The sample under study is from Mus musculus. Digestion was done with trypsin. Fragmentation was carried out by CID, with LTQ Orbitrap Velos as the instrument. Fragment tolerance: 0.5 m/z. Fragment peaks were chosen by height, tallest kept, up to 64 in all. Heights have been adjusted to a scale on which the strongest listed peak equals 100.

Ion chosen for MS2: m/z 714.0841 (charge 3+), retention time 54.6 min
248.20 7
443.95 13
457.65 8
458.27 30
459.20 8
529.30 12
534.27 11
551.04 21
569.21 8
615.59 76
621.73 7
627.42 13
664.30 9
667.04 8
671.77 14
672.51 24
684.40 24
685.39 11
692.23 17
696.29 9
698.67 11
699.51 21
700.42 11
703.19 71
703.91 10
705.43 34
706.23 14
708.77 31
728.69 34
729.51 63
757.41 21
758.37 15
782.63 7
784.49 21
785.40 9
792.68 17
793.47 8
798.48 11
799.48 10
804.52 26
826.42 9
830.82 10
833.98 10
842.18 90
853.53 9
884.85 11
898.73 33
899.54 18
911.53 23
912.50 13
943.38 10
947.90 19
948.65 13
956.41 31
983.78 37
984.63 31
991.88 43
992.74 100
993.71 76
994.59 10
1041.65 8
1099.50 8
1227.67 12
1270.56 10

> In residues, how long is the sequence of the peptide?
Number of residues: 14.

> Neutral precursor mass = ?
2139.230 Da = 3 × (m/z − 1.00728).

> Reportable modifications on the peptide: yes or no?
Yes, it is modified: a TMT 6/10/11-plex tag on the N-terminus and a TMT 6/10/11-plex tag on K4.

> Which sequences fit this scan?
[+229.1629]-NNVK[+229.1629]WELNPEIVAR (confidence 99%)

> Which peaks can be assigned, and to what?
684.40 = y6, 798.48 = y7, 911.53 = y8, 792.68 = y11 2+, 457.65 = b4 2+, 551.04 = b5 2+, 615.59 = b6 2+, 671.77 = b7 2+, 728.69 = b8 2+, 898.73 = b11 2+, 947.90 = b12 2+, 983.78 = b13 2+, 529.30 = a3, 458.27 = y4 or b2, 842.18 = y12 2+ or b10 2+, 685.39 = y6 isotope, 912.50 = y8 isotope